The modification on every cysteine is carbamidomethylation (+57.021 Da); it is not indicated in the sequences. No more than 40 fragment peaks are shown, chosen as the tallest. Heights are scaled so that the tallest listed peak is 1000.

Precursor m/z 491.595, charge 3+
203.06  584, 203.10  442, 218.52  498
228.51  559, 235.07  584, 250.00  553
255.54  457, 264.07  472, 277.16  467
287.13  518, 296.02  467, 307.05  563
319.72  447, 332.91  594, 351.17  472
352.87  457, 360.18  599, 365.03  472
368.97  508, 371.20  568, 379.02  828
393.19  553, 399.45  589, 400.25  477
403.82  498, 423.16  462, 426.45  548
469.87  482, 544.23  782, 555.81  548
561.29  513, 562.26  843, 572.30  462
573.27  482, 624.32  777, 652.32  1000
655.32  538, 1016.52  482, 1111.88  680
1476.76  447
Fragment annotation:
573.27: y(10) 2+
655.32: b(12)-NH3 2+
1016.52: y(9)
First choice: LLTEGGENENLRK
ID confidence: toss-up, 60%
Not ruled out: none
Observed mass: 1471.763 Da

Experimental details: Derived from Saccharomyces cerevisiae. The sample: material: mitochondria. The proteins were cleaved with trypsin. What were the spectra measured on? impact II. Fragment peaks have been charge-reduced to 1+ wherever their charge could be determined.